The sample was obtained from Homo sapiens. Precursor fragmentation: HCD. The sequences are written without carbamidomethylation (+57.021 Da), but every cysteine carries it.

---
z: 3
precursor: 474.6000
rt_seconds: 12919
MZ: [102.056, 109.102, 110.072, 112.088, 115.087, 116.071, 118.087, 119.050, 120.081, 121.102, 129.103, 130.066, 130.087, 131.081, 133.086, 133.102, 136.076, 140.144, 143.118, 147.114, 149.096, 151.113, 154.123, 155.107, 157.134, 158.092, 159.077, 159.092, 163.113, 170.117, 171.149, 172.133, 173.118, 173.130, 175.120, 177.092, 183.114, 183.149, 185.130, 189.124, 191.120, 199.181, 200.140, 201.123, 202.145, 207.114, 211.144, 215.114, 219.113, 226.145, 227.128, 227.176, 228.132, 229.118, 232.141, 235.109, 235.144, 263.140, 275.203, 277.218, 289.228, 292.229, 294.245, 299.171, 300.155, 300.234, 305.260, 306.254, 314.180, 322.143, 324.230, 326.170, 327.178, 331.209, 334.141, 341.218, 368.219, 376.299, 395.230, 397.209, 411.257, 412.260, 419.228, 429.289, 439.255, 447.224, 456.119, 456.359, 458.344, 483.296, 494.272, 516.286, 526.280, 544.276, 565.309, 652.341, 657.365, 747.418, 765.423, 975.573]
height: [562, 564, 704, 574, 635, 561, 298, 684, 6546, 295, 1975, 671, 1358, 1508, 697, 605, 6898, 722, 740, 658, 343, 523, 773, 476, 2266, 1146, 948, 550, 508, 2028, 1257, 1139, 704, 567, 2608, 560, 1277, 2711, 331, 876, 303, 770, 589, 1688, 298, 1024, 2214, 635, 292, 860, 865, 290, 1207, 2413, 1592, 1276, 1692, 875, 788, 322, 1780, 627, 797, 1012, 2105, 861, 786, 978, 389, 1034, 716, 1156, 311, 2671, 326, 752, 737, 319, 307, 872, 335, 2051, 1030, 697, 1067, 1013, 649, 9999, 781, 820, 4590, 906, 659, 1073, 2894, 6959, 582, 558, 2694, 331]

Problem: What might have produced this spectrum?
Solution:
* LDAFPLLSAYVGR, 0.99

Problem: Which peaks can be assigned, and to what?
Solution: 652.341 -> y6; 136.076 -> immonium Y; 120.081 -> immonium F; 494.272 -> y4; 565.309 -> y5; 765.423 -> y7; 331.209 -> y3; 175.120 -> y1; 229.118 -> b2; 300.155 -> b3; 201.123 -> a2; 232.141 -> y2; 158.092 -> y1-NH3; 544.276 -> b5; 419.228 -> a4; 447.224 -> b4; 516.286 -> a5; 324.230 -> int(PLL); 215.114 -> y2-NH3; 657.365 -> b6; 112.088 -> immonium R-NH3; 747.418 -> y7-H2O; 314.180 -> y3-NH3; 411.257 -> int(PLLS); 975.573 -> y9; 334.141 -> int(DAF)

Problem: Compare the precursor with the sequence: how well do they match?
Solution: The m/z calculates to 474.5978, so the error is +4.7 ppm.

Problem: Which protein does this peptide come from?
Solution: Glutathione S-transferase P (GSTP1, P09211), residues 171 to 183.

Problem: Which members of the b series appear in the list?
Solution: b2, b3, b4, b5 and b6.